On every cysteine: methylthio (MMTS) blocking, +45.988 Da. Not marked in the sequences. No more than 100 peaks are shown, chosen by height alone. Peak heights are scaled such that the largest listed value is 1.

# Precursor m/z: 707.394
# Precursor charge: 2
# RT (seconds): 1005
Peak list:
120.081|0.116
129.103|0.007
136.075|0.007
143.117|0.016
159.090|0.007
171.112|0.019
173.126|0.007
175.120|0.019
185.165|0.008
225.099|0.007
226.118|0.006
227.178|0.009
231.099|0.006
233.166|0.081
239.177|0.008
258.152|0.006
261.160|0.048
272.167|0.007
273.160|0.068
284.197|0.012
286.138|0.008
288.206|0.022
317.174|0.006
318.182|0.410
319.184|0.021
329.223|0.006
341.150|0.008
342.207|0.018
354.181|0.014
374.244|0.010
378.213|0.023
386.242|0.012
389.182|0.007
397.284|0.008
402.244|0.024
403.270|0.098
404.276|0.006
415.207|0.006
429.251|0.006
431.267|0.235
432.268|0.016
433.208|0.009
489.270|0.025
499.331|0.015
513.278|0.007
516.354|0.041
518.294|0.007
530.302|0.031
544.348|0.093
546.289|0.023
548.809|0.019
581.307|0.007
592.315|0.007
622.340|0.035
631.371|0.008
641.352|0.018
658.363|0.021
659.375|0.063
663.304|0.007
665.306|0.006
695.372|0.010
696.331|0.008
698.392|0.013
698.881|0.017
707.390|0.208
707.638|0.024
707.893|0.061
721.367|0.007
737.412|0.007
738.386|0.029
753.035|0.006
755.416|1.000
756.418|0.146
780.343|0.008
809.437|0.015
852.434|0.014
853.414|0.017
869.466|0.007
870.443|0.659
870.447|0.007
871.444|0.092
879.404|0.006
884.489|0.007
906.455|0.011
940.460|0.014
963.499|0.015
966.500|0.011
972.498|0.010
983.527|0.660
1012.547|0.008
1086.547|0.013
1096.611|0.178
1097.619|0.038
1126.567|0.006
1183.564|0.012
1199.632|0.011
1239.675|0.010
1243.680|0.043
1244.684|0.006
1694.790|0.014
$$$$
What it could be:
1) GLFIIDPQQNLR (prob. 99%)
Modified residues: none
Molecular formula: C64H104N18O18
Cleavages seen: 10 of 11
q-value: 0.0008
Protein match: thioredoxin-dependent peroxiredoxin (Tb09.160.4250, Q38EX8)
Taxon: Trypanosoma brucei
Neutral mass: 1412.773 Da
Order not fixed by the main ion series: G1-L2
Identified fragments:
y1+: 175.120
y2+: 288.206
y3+: 402.244
y4+: 530.302
y5+: 658.363
y6+: 755.416
y6++: 378.213
y7+: 870.443
y8+: 983.527
y9+: 1096.611
y9++: 548.809
y10+: 1243.680
y10++: 622.340
b2+: 171.112
b3+: 318.182
b4+: 431.267
b5+: 544.348
b6+: 659.375
b8+: 884.489
b9+: 1012.547
b11+: 1239.675
y4-NH3+: 513.278
y6-NH3+: 738.386
y7-H2O+: 852.434
y7-NH3+: 853.414
y8-NH3+: 966.500
a2+: 143.117
a4+: 403.270
a5+: 516.354
p-H2O++: 698.392
p-NH3++: 698.881
internal-PQ: 226.118
internal-LF-CO: 233.166
internal-LF: 261.160
internal-LFI: 374.244
internal-FIID: 489.270
internal-PQQNL: 581.307
imm(F): 120.081
b3+ 13C: 319.184
a4+ 13C: 404.276
b4+ 13C: 432.268
y6+ 13C: 756.418
y7+ 13C: 871.444
y9+ 13C: 1097.619
y10+ 13C: 1244.684

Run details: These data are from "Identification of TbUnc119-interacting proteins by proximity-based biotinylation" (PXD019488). Source organism: Trypanosoma brucei. The sample: strain: procyclic form; material: cells; genotype: N-terminal BioID2 fusion of TbUnc119 (3HA-BioID2-TbUnc119), cumate-inducible; treatment: proximity biotinylation bait: TbUnc119; extract: streptavidin affinity-purified biotinylated proteins, on-bead trypsin digest. Peptides were produced with trypsin as the protease. Instrument for these spectra: TripleTOF 5600.